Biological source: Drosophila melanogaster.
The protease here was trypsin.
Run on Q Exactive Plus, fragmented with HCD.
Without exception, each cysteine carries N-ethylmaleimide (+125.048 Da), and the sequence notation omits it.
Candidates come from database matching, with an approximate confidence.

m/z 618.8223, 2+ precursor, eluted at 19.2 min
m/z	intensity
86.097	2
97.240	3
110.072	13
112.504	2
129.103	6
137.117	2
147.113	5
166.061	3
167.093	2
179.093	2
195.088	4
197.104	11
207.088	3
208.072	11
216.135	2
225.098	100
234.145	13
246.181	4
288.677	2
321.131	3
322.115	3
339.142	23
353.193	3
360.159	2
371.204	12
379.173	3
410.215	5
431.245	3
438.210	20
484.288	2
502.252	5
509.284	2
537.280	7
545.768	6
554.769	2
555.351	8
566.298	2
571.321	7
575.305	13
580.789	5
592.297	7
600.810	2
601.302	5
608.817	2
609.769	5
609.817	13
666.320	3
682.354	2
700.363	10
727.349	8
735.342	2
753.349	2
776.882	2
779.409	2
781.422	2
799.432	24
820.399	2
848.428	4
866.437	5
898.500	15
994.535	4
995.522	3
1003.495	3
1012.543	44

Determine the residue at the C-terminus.
K = lysine.

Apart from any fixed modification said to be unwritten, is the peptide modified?
Negative.

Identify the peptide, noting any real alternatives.
1. SHNVVESLHSK: 0.99

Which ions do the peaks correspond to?
* 86.097 = L/I immonium
* 110.072 = H immonium
* 129.103 = y1-H2O
* 147.113 = y1
* 197.104 = a2
* 207.088 = b2-H2O
* 216.135 = y2-H2O
* 225.098 = b2
* 234.145 = y2
* 321.131 = b3-H2O
* 322.115 = b3-NH3
* 339.142 = b3
* 353.193 = y3-H2O
* 371.204 = y3
* 410.215 = a4
* 438.210 = b4
* 484.288 = y4
* 502.252 = b9²⁺
* 509.284 = a5
* 537.280 = b5
* 545.768 = b10²⁺
* 566.298 = y10-H2O²⁺
* 571.321 = y5
* 575.305 = y10²⁺
* 609.817 = parent-H2O²⁺
* 666.320 = b6
* 682.354 = y6-H2O
* 700.363 = y6
* 735.342 = b7-H2O
* 753.349 = b7
* 781.422 = y7-H2O
* 799.432 = y7
* 848.428 = b8-H2O
* 866.437 = b8
* 898.500 = y8
* 994.535 = y9-H2O
* 995.522 = y9-NH3
* 1003.495 = b9
* 1012.543 = y9

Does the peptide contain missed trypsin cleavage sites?
Missed cleavages: none.